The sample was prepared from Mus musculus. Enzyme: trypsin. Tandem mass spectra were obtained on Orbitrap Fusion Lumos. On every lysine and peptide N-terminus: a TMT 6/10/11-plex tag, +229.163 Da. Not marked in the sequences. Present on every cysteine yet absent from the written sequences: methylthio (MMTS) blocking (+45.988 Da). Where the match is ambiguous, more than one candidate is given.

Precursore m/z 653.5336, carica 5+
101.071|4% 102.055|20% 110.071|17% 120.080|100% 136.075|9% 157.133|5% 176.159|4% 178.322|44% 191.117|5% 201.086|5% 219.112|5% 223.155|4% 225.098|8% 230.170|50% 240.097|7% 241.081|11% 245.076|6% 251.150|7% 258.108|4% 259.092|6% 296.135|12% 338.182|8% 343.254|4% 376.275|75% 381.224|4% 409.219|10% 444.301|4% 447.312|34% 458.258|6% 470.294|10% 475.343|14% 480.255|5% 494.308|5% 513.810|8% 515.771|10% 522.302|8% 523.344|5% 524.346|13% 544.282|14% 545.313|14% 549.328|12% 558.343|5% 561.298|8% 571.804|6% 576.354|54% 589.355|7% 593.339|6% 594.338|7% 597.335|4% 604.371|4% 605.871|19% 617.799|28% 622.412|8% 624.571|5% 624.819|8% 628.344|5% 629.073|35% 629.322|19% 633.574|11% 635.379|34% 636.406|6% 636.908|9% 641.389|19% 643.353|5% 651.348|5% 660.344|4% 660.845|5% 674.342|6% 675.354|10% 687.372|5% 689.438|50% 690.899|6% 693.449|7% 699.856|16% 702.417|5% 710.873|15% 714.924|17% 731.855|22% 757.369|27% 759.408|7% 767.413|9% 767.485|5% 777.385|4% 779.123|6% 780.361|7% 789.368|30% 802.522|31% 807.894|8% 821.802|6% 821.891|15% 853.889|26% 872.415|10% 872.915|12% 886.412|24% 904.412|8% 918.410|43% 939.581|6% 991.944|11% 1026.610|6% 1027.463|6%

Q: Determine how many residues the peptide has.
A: It contains 25 residues.

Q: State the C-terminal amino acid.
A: Lysine, symbol K.

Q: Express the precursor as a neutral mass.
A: Neutral mass = 5 × (m/z − 1.00728) = 3262.632 Da.

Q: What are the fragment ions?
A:
376.275: y1
447.312: y2
576.354: y3
689.438: y4
802.522: y5
939.581: y6
470.294: y6^2
1026.610: y7
513.810: y7^2
549.328: y8^2
605.871: y9^2
641.389: y10^2
714.924: y11^2
343.254: b1
545.313: b3
759.408: b5
458.258: b6^2
515.771: b7^2
544.282: b8^2
617.799: b9^2
674.342: b10^2
731.855: b11^2
789.368: b12^2
853.889: b13^2
918.410: b14^2
991.944: b15^2
1027.463: b16^2
558.343: y3-H2O
780.361: b12-H2O^2
191.117: int(FA-CO)
201.086: int(EA)
219.112: int(FA)
223.155: int(HL-CO)
225.098: int(SH)
241.081: int(EE-H2O)
245.076: int(DE)
251.150: int(HL)
259.092: int(EE)
296.135: int(ASH)
338.182: int(SHL)
409.219: int(LASH)
102.055: imm(E)
110.071: imm(H)
120.080: imm(F)
230.170: cleaved tag

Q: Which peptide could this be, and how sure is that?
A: LSDVDRDGM(ox)LDDEEFALASHLIEAK
Estimated probability: 99%

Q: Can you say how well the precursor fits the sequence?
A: Calculated m/z 653.5359 implies an error of -3.6 ppm.

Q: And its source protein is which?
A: EH domain-containing protein 2 (Ehd2, Q8BH64), residues 492 to 516.

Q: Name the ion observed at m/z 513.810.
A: That's y7^2 at m/z 513.810, in other words the last 7 residues (SHLIEAK), charge 2+.